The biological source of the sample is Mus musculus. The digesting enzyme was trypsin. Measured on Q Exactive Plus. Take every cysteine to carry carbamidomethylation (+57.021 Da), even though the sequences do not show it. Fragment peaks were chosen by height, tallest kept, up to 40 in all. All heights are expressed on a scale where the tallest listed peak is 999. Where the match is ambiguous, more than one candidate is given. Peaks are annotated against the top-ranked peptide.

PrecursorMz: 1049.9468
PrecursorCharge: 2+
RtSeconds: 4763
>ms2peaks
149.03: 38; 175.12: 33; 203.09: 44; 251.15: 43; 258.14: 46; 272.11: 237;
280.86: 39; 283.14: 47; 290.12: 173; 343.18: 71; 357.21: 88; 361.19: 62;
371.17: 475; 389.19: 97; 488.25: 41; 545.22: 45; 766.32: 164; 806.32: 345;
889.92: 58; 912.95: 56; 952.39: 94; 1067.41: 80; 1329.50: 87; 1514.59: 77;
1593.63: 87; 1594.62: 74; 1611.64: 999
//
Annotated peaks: 766.32 is y7; 952.39 is y9; 1067.41 is y10; 1329.50 is y12; 1514.59 is y14; 1611.64 is y15; 806.32 is y15++; 203.09 is b2; 290.12 is b3; 389.19 is b4; 488.25 is b5; 1593.63 is y15-H2O; 1594.62 is y15-NH3; 272.11 is b3-H2O; 371.17 is b4-H2O; 361.19 is a4; 258.14 is int ASV; 283.14 is int PGQ; 357.21 is int ASVV
ID: MASVVPGQFDDADSSDSENK
Confidence: good, 90%
Modified residues: none; Chemical formula: C85H131N23O37S; Theoretical neutral mass: 2097.8797 Da; Error: -0.3 ppm; Explained intensity: 90%; Bonds covered: 9 of 19; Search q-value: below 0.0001; Protein: Serine/threonine-protein kinase RIO1 (Riok1, Q922Q2); Order taken from the database: M1-A2, G7-Q8, F9-D10, A12-D13, S14-K20